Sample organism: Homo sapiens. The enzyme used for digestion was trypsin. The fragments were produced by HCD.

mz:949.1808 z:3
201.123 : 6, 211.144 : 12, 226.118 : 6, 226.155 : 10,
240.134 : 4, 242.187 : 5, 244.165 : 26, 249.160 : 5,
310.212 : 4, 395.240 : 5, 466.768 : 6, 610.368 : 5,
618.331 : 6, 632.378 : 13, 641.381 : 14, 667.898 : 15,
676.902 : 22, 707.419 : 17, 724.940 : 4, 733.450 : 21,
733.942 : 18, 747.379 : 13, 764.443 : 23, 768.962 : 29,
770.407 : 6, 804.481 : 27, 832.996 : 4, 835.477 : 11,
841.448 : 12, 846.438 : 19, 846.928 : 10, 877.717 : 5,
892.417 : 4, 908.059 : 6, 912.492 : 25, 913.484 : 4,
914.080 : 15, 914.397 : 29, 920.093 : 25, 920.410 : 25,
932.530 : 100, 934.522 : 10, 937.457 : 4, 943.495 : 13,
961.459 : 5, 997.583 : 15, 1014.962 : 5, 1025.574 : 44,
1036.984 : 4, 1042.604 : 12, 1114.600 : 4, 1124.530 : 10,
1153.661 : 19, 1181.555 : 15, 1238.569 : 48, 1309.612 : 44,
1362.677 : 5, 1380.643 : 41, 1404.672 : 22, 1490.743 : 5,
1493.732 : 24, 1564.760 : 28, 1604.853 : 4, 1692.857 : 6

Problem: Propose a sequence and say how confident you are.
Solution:
1. ERNGLSLAALKKALAAGGYDVEKNNSR, very high

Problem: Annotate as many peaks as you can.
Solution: internal-LS at 201.123, internal-LK at 242.187, y(5) at 618.331, b(12)-H2O 2+ at 632.378, b(12) 2+ at 641.381, b(13)-H2O 2+ at 667.898, b(13) 2+ at 676.902, b(14)-NH3 2+ at 724.940, b(14) 2+ at 733.450, y(6) at 747.379, b(15) 2+ at 768.962, b(7) at 770.407, b(16) 2+ at 804.481, b(17) 2+ at 832.996, b(8) at 841.448, y(7) at 846.438, y(16) 2+ at 846.928, b(9) at 912.492, b(19)-NH3 2+ at 934.522, precursor-NH3 3+ at 943.495, y(8) at 961.459, b(10) at 1025.574, b(22) 2+ at 1114.600, y(9) at 1124.530, b(11) at 1153.661, y(10) at 1181.555, y(11) at 1238.569, y(12) at 1309.612, y(13) at 1380.643, y(14) at 1493.732, y(15) at 1564.760, y(16) at 1692.857

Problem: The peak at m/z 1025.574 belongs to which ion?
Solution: The ion at m/z 1025.574 is b(10), corresponding to the first 10 residues (ERNGLSLAAL), charge 1+.

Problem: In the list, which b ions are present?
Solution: b7, b8, b9, b10, b11, b12, b13, b14, b15, b16, b17 and b22.

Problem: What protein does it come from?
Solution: Histone H1.5 (H1-5, P16401), residues 56 to 82.